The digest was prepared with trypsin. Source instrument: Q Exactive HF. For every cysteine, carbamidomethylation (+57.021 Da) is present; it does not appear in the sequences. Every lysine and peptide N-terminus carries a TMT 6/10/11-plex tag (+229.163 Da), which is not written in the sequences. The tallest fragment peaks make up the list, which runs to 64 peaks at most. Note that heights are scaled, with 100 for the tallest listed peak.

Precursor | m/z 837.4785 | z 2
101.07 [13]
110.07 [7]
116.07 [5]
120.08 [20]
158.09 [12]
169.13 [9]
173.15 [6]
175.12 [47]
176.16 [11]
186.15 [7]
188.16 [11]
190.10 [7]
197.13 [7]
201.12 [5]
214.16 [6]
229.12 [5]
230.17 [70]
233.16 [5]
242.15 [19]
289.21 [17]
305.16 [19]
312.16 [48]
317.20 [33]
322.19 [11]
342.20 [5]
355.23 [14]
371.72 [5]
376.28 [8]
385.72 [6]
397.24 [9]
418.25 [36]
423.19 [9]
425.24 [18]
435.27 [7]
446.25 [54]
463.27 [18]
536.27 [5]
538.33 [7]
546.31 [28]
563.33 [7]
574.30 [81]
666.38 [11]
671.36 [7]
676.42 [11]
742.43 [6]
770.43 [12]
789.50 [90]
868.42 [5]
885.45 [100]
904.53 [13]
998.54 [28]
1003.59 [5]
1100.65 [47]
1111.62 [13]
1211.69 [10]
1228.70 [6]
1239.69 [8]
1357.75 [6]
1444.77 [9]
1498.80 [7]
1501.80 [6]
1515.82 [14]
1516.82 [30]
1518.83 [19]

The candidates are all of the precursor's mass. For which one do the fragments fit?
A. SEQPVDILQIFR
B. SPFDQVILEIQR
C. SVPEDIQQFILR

A fits best.

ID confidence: very strong
Ion assignments: 885.45 -> b6+, 789.50 -> y6+, 574.30 -> b3+, 230.17 -> cleaved tag, 446.25 -> b2+, 312.16 -> internal-PVD, 1100.65 -> y9+, 175.12 -> y1+, 418.25 -> a2+, 317.20 -> b1+, 546.31 -> a3+, 998.54 -> b7+, 120.08 -> imm. F, 305.16 -> y2-NH3+, 242.15 -> internal-LQ, 425.24 -> internal-PVDI, 289.21 -> a1+, 355.23 -> internal-ILQ, 101.07 -> imm. Q, 904.53 -> y7+, 1111.62 -> b8+, 158.09 -> y1-NH3+, 770.43 -> b5+, 676.42 -> y5+, 322.19 -> y2+, 666.38 -> internal-PVDILQ, 1211.69 -> y10-NH3+, 169.13 -> internal-PV-CO, 1239.69 -> b9+, 435.27 -> y3+, 538.33 -> internal-PVDIL, 563.33 -> y4+, 671.36 -> b4+, 197.13 -> internal-PV, 214.16 -> internal-LQ-CO, 1228.70 -> y10+, 1357.75 -> y11+, 742.43 -> a5+, 229.12 -> internal-DI, 868.42 -> b6-NH3+, 1003.59 -> y8+, 201.12 -> internal-DI-CO, 342.20 -> internal-DIL